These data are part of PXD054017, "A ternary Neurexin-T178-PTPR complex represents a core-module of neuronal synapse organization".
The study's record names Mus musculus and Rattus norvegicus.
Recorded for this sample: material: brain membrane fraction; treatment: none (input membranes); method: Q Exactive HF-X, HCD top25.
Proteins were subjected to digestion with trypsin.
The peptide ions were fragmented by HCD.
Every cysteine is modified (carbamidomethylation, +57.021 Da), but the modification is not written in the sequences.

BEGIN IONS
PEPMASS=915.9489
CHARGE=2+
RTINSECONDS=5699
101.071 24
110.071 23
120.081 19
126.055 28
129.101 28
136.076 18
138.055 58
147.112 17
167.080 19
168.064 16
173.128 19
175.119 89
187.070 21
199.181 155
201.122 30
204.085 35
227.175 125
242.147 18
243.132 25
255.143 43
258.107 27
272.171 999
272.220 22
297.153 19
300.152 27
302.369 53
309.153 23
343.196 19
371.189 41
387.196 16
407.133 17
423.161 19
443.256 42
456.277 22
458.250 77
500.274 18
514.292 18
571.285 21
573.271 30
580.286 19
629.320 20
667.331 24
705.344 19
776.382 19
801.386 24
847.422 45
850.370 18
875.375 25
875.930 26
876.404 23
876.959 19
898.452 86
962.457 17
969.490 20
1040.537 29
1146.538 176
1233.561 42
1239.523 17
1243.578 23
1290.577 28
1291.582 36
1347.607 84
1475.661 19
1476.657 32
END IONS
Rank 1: LLEGAGGSPSDAFEIDPR
Estimated probability: 99%
Calculated mass: 1829.8796 Da
Precursor mass error: +2.0 ppm
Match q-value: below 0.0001
Protein match: Cadherin EGF LAG seven-pass G-type receptor 2 (Celsr2, Q9R0M0)
Protein positions: 328-345
Species: Mus musculus
Neutral mass: 1829.883 Da
Stretches of unproven order: G4-A5, P9-S10
Fragment assignments:
mz,ion
175.119,y1
272.171,y2
387.196,y3
500.274,y4
629.320,y5
776.382,y6
847.422,y7
962.457,y8
1146.538,y10
1233.561,y11
1290.577,y12
1347.607,y13
1475.661,y15
227.175,b2
255.143,y2-NH3
850.370,y17-H2O++
580.286,b7-H2O
667.331,b8-H2O
199.181,a2
187.070,int. EG
243.132,int. LE
258.107,int. EGA
300.152,int. LEG
371.189,int. LEGA
120.081,imm(F)
1291.582,y12 M+1
1476.657,y15 M+1